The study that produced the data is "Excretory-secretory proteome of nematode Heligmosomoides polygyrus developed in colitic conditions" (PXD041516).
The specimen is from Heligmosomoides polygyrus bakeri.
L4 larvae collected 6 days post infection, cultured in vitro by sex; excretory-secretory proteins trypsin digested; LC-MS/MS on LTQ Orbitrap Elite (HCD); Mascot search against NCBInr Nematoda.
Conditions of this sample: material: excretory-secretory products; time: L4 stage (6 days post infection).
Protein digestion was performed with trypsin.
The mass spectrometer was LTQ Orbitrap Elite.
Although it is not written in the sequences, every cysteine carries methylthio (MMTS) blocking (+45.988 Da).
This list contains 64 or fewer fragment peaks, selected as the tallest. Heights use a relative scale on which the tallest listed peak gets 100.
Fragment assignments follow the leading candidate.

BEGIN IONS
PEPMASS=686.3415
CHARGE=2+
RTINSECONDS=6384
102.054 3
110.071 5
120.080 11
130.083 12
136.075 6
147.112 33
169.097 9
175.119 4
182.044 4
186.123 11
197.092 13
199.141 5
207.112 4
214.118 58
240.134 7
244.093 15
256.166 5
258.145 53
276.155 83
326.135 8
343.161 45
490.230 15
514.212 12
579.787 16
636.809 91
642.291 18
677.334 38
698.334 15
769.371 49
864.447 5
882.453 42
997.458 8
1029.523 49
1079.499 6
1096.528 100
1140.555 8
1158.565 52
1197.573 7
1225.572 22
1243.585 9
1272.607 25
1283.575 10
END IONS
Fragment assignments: 147.112 (y1 +K) | 276.155 (y2 +E) | 514.212 (y4 +TD(+21.98)) | 698.334 (y6 +AI) | 769.371 (y7 +A) | 882.453 (y8 +I) | 1029.523 (y9 +F) | 1158.565 (y10 +E) | 579.787 (y10 2+) | 1272.607 (y11 +N) | 636.809 (y11 2+) | 214.118 (b2 +VN) | 343.161 (b3 +E) | 490.230 (b4 +F) | 1096.528 (b10) | 1225.572 (b11 +E) | 258.145 (y2-H2O) | 864.447 (y8-H2O) | 1140.555 (y10-H2O) | 197.092 (b2-NH3) | 326.135 (b3-NH3) | 1079.499 (b10-NH3) | 186.123 (a2) | 1197.573 (a11) | 677.334 (prec-H2O 2+) | 244.093 (int. NE) | 256.166 (int. IAA) | 102.054 (imm(E)) | 120.080 (imm(F))
Match: VNEFIAAITDEK, carrying a sodium ion in place of a proton (+21.982 Da) at an undetermined site (confidence 0.90)
From protein: F-BAR domain-containing protein (HPBE_LOCUS9834, A0A3P7ZEG5); Species: Heligmosomoides polygyrus